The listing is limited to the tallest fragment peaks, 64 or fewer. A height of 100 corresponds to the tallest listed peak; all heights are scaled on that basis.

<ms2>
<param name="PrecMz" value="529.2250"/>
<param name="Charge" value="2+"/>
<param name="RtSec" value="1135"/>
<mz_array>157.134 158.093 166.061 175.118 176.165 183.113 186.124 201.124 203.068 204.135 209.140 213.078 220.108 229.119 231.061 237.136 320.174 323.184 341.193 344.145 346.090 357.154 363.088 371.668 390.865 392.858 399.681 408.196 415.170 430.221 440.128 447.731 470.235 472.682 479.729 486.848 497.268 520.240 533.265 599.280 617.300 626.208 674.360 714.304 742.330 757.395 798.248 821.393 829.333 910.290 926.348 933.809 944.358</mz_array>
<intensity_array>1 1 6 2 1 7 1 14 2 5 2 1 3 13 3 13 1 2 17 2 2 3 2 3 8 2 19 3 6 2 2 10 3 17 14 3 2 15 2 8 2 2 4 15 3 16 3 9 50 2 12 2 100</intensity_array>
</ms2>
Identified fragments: y2 +GK = 204.135 | y3 +H = 341.193 | y4 +E = 470.235 | y5 +E = 599.280 | y6 +D = 714.304 | y7 +D = 829.333 | y7^2+ = 415.170 | y8 +D = 944.358 | y8^2+ = 472.682 | b2 +ID = 229.119 | b3 +D = 344.145 | y2-H2O = 186.124 | y3-H2O = 323.184 | y8-H2O = 926.348 | a2 = 201.124 | internal DD-CO = 203.068 | internal DD = 231.061 | internal DDD = 346.090
Hits:
#1 IDDDEEHGK [near certain, 99%]
Formula: C42H64N12O20; Intensity explained: 61%; Bonds covered: 7 of 8; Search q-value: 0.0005

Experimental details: In terms of species, the sample is from Arabidopsis thaliana. Protease for the digest: trypsin.